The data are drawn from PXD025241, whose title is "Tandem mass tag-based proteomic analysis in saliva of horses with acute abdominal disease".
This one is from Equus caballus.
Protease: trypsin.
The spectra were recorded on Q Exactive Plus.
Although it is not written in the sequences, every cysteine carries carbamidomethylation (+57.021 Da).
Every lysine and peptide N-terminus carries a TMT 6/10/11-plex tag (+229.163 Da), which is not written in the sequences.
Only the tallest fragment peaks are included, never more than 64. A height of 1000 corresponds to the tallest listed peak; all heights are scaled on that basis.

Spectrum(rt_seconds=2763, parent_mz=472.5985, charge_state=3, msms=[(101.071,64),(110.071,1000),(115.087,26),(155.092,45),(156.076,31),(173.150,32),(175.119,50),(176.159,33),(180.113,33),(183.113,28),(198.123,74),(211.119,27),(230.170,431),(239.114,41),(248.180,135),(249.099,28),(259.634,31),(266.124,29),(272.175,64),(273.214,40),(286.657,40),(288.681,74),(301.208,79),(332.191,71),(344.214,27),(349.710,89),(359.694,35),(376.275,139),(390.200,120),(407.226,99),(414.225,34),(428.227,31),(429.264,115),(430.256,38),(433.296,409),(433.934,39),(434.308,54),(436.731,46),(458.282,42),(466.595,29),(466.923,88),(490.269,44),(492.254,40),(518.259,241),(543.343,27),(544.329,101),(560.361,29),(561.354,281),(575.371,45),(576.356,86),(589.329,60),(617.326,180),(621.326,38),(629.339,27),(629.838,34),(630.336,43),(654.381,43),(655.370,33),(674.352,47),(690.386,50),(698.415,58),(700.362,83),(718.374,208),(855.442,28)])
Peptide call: CQVTHQGK
Chance of being right: 99%
Modified residues: only the fixed ones
Chemical formula: C54[13C]8H104N16[15N]2O17S
Precursor mass error: -1.4 ppm
Share of listed intensity explained: 65%
Cleavages seen: 7 of 7
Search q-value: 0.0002
Neutral mass: 1414.774 Da
Termini: one end was not made by the enzyme
Peak identities:
- 376.275: y1
- 433.296: y2
- 561.354: y3
- 698.415: y4
- 349.710: y4^2
- 390.200: b1
- 518.259: b2
- 617.326: b3
- 718.374: b4
- 492.254: b6^2
- 543.343: y3-18
- 544.329: y3-17
- 700.362: b4-18
- 589.329: a3
- 466.595: prec-18^3
- 466.923: prec-17^3
- 211.119: internal TH-28
- 239.114: internal TH
- 266.124: internal HQ
- 101.071: imm Q
- 110.071: imm H
- 230.170: cleaved tag